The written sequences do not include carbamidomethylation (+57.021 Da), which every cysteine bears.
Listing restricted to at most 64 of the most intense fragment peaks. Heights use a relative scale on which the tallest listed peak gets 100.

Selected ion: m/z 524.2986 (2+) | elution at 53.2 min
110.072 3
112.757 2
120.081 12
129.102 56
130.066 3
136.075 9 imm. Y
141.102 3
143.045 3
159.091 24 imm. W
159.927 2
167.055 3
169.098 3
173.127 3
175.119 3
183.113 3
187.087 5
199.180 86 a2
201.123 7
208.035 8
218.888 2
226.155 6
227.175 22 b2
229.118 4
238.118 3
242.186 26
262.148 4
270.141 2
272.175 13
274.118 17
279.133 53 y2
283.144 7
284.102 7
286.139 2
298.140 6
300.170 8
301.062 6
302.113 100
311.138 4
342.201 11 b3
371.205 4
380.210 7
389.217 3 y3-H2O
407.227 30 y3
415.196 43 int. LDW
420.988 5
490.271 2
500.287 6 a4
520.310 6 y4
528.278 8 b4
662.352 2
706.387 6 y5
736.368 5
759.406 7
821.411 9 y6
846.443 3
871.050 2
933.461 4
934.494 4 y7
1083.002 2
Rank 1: ILDWIKPY (secure)
Precursor error: +2.5 ppm | Matched intensity: 46% | Bonds covered: 6 of 7

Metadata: Protease for the digest: trypsin. Data were collected with HCD fragmentation on Q Exactive.